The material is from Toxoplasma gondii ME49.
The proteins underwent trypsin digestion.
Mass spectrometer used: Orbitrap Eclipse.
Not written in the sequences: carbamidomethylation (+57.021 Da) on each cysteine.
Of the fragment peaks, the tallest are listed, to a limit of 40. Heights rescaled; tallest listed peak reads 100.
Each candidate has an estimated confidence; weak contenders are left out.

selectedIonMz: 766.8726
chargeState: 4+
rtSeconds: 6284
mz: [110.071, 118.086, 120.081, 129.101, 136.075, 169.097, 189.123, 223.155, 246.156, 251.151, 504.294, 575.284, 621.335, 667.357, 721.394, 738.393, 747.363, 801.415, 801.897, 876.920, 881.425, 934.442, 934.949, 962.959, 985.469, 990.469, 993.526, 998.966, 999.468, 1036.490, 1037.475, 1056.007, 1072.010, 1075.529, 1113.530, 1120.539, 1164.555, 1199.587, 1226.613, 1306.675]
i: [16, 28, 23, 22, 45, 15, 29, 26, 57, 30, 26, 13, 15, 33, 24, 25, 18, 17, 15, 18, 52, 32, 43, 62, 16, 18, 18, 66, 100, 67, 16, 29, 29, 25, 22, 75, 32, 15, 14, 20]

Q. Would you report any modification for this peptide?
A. Modifications to report: none.

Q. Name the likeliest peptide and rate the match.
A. HIPGVYASPAFYCCPIRPLEDFLDAR (prob. 0.99)

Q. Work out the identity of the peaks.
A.
246.156 y2 +AR
621.335 y5 +FLD
721.394 y12²⁺
801.415 y13²⁺ +C
881.425 y14²⁺ +C
962.959 y15²⁺ +Y
1036.490 y16²⁺ +F
1072.010 y17²⁺ +A
1120.539 y18²⁺ +P
747.363 y18³⁺
251.151 b2 +HI
504.294 b5 +PGV
667.357 b6 +Y
738.393 b7 +A
993.526 b10 +SPA
223.155 a2
169.097 internal-PA
575.284 internal-PGVYAS
110.071 Imm-H
120.081 Imm-F
136.075 Imm-Y

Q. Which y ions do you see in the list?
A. y2, y5, y12, y13, y14, y15, y16, y17 and y18.

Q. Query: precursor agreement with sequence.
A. The m/z calculates to 766.8757, so the error is -4.0 ppm.

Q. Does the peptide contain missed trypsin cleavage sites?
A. No site was missed.